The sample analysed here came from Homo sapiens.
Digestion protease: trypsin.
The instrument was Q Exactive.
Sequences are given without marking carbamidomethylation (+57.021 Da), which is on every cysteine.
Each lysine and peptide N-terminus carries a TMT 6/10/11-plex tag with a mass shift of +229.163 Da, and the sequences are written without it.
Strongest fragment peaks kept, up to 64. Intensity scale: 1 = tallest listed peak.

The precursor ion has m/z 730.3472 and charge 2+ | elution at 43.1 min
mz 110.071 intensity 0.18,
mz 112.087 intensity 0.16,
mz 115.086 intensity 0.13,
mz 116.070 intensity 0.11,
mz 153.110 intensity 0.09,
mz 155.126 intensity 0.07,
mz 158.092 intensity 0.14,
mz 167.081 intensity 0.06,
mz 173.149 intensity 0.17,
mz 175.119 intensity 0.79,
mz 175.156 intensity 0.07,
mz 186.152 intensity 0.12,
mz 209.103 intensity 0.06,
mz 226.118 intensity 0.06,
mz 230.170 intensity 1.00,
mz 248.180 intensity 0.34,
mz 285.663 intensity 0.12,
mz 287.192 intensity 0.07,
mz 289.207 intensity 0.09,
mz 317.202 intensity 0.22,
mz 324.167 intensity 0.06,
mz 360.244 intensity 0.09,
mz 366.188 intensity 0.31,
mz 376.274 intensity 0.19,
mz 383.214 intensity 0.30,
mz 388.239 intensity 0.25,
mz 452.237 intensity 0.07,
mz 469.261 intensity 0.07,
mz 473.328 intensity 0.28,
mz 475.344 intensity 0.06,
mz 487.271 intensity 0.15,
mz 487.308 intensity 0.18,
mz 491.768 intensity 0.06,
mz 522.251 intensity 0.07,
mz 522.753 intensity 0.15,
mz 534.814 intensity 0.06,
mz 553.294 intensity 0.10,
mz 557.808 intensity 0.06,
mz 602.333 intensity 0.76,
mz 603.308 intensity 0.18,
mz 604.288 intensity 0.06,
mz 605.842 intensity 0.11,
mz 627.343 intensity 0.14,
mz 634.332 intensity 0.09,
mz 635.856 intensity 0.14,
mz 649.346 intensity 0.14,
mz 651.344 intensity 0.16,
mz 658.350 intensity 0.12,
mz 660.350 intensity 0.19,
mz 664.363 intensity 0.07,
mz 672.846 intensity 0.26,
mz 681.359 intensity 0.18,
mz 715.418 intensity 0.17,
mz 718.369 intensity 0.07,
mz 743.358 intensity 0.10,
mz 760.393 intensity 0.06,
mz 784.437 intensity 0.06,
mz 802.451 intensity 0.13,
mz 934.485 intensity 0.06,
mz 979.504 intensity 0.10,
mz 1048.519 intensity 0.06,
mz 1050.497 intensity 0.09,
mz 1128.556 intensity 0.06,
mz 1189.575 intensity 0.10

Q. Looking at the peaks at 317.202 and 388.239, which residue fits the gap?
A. The observed gap, 71.037, agrees with the residue mass of alanine (A), 71.037.

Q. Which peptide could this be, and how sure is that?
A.
#1 SAVDLSCS(ph)RR - 95%
#2 SAVDLS(ph)CSRR - 5%
The fragments leave the site open.

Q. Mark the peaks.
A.
112.087 → Imm-R-NH3
158.092 → y1-NH3
175.119 → y1
230.170 → tag ion
289.207 → a1
317.202 → b1
360.244 → a2
388.239 → b2
487.308 → b3
602.333 → b4
681.359 → p-H3PO4^2+
715.418 → b5
760.393 → y6-H3PO4
784.437 → b6-H2O
802.451 → b6

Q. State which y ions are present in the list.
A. y1.

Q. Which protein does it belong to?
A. Plakophilin-3 (PKP3, Q9Y446), residues 123 to 132.